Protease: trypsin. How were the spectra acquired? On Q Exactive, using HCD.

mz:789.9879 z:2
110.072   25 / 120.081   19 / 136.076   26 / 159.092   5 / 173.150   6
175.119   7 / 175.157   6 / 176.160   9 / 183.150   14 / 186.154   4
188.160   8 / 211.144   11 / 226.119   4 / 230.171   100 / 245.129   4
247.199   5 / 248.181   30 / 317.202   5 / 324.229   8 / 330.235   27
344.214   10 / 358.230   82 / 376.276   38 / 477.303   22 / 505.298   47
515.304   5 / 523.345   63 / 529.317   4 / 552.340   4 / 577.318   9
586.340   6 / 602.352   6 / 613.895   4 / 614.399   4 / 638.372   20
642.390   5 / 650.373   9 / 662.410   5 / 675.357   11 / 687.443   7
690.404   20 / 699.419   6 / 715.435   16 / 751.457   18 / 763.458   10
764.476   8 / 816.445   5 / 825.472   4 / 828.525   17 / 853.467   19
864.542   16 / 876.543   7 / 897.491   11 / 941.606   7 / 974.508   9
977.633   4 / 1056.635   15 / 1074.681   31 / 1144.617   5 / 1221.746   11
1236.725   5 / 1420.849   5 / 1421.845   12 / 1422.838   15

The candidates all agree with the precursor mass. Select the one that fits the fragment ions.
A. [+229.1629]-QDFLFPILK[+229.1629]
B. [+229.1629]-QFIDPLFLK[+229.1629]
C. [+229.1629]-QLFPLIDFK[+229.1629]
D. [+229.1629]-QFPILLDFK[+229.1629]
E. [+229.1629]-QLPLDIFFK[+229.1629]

Chosen: D ([+229.1629]-QFPILLDFK[+229.1629]). The number of matched b and y ions is 3 for A, 5 for B, 11 for C, 15 for D and 5 for E.

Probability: 99%
Peaks accounted for: 230.171 tag ion; 358.230 b1; 523.345 y2; 505.298 b2; 376.276 y1; 1074.681 y7; 330.235 a1; 477.303 a2; 638.372 y3; 120.081 immonium F; 751.457 y4; 828.525 b5; 715.435 b4; 864.542 y5; 1056.635 b7; 183.150 internal PI-CO; 211.144 internal PI; 1221.746 y8; 324.229 internal PIL; 687.443 a4; 941.606 b6; 602.352 b3; 552.340 internal PILLD; 977.633 y6; 245.129 internal FP